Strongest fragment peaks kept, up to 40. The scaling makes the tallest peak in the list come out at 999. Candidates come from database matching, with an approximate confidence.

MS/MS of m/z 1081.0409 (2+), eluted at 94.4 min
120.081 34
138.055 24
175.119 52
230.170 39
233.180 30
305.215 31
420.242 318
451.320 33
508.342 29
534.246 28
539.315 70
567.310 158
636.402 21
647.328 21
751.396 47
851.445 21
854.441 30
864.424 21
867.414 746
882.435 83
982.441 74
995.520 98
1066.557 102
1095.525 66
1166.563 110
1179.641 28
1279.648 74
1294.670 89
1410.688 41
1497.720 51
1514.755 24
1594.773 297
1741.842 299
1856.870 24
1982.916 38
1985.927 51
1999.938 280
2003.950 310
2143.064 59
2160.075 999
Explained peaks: [(120.081, "immonium F"), (175.119, "y1"), (305.215, "whole tag"), (420.242, "b1"), (534.246, "y4"), (539.315, "a2"), (567.310, "b2"), (647.328, "y5"), (751.396, "b4"), (854.441, "a5"), (864.424, "b5-H2O"), (867.414, "y7"), (882.435, "b5"), (982.441, "y8"), (995.520, "b6"), (1066.557, "b7"), (1095.525, "y9"), (1166.563, "y10"), (1179.641, "b8"), (1279.648, "y11"), (1294.670, "b9"), (1410.688, "y12"), (1497.720, "y13"), (1514.755, "b11"), (1594.773, "y14"), (1741.842, "y15")]
Possible identities:
1. (+304.21)-DFPSMLALDGYIQAC(+57.02)R [high]
Precursor error: +0.2 ppm; Explained intensity: 60%; Cleavages seen: 12 of 15; Source protein: Claudin 10 (Predicted), isoform CRA_a (Cldn10, A6HUG9); Residues: 120-135

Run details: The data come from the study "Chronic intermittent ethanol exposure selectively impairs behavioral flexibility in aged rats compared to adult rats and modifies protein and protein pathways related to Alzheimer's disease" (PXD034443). Organism(s): Rattus norvegicus. Experimental condition: material: hippocampus; time: aged (70 weeks old at start); tmt mix: ethanol gavage and water gavage rats; fraction: 8. Digestion: trypsin. Data were collected on Q Exactive HF.